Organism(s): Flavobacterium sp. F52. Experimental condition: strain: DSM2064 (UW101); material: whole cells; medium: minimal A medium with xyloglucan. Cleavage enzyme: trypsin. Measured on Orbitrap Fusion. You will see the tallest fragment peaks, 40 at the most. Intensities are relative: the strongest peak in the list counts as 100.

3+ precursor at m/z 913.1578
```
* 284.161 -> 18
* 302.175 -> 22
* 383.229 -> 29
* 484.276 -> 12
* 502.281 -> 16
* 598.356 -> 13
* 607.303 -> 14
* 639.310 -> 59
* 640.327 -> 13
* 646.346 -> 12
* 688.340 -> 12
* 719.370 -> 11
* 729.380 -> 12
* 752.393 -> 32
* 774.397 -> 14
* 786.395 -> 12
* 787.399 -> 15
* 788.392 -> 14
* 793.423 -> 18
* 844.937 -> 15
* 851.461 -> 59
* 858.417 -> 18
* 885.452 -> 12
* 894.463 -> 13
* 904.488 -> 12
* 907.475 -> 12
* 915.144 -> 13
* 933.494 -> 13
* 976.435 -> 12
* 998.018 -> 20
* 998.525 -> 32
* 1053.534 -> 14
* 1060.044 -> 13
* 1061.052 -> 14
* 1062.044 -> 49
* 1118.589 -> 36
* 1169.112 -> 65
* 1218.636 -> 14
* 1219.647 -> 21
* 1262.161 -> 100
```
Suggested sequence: TISVTLQEETSELKEVVVIGYGSQK
Estimated probability: 0.99
Calculated monoisotopic mass: 2736.4433 Da | Error: +3.0 ppm | Explained intensity: 71% | Cleavages seen: 12 of 24 | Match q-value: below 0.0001 | Residues whose order the peaks leave open: T1-I2, E9-E15, G20-K25
Explained peaks: 1262.161 is y23^2; 1169.112 is y21^2; 639.310 is y6; 851.461 is y8; 1062.044 is y19^2; 1118.589 is y20^2; 998.525 is y18^2 iso1; 752.393 is y7; 383.229 is b4-H2O; 302.175 is b3; 998.018 is y18^2; 284.161 is b3-H2O; 502.281 is b5; 844.937 is b15^2; 1053.534 is y19-NH3^2; 1218.636 is y22^2; 894.463 is b16^2; 933.494 is y17^2; 484.276 is b5-H2O; 907.475 is parent-NH3^3; 885.452 is b16-H2O^2